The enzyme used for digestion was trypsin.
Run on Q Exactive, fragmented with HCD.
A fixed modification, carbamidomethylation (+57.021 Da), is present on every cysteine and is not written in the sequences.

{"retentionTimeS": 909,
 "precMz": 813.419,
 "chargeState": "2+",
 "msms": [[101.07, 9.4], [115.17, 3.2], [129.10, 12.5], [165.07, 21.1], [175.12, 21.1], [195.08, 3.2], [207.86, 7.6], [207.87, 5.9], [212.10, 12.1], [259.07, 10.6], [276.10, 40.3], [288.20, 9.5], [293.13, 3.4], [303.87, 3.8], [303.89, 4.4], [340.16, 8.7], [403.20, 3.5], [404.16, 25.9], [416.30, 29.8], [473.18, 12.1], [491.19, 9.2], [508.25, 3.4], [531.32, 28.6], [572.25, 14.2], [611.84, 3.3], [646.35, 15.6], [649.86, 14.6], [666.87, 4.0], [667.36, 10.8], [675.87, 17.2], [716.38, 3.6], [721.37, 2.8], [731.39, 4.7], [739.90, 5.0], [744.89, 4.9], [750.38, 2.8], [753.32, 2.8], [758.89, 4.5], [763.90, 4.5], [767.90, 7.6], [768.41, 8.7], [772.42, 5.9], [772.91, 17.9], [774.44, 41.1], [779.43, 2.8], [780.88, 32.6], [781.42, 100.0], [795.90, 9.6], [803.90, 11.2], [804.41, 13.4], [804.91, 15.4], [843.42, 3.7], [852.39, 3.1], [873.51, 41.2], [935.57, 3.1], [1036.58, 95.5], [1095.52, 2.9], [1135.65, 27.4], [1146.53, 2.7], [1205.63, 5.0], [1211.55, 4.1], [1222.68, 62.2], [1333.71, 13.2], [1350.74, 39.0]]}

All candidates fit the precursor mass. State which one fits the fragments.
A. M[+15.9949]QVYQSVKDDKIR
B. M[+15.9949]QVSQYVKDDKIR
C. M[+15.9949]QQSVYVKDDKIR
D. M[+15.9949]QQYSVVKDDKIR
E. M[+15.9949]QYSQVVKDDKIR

Answer: C, M[+15.9949]QQSVYVKDDKIR.

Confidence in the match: confident
Marked peaks:
- 175.12: y1
- 288.20: y2
- 416.30: y3
- 531.32: y4
- 646.35: y5
- 774.44: y6
- 873.51: y7
- 1036.58: y8
- 1135.65: y9
- 1222.68: y10
- 611.84: y10 2+
- 1350.74: y11
- 675.87: y11 2+
- 739.90: y12 2+
- 276.10: b2
- 404.16: b3
- 491.19: b4
- 753.32: b6
- 852.39: b7
- 1095.52: b9
- 1333.71: y11-NH3
- 666.87: y11-H2O 2+
- 667.36: y11-NH3 2+
- 731.39: y12-NH3 2+
- 212.10: b2-CH4SO
- 259.07: b2-NH3
- 340.16: b3-CH4SO
- 473.18: b4-H2O
- 572.25: b5-H2O
- 1146.53: b10-CH4SO
- 781.42: precursor-CH4SO 2+
- 804.41: precursor-H2O 2+
- 804.91: precursor-NH3 2+
- 101.07: immonium Q